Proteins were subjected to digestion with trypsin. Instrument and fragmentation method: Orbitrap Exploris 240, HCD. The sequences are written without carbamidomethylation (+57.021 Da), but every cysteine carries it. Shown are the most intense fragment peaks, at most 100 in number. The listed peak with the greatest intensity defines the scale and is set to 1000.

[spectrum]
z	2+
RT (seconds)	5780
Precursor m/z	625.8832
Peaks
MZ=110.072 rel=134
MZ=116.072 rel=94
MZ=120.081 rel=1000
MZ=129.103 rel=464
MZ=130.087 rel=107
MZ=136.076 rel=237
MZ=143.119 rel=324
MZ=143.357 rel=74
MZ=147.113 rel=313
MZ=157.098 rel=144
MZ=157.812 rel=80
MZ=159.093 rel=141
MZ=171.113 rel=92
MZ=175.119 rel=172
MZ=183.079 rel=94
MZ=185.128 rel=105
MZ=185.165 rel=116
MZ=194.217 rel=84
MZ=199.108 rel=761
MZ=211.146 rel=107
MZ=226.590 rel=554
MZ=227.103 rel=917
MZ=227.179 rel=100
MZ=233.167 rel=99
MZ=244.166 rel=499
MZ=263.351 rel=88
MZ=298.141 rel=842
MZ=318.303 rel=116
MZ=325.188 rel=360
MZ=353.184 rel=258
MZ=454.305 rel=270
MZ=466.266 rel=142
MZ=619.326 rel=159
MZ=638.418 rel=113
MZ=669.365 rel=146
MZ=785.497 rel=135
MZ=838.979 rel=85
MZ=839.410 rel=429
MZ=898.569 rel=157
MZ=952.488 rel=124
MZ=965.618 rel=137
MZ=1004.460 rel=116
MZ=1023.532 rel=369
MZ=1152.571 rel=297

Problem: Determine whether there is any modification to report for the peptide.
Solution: Yes; cyclisation to pyroglutamate on the N-terminus.

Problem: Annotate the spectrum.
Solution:
m/z 147.113: y1 +K
m/z 244.166: y2 +P
m/z 454.305: y4 +PI
m/z 638.418: y6 +AI
m/z 785.497: y7 +F
m/z 898.569: y8 +L
m/z 183.079: b2 +(pyro)-QA
m/z 353.184: b4 +GI
m/z 466.266: b5 +L
m/z 129.103: y1-H2O
m/z 130.087: y1-NH3
m/z 325.188: a4
m/z 120.081: immonium F

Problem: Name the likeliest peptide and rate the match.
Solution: (pyro)-QAGILFAIPIPK 0.99

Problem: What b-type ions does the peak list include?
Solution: b2, b4 and b5.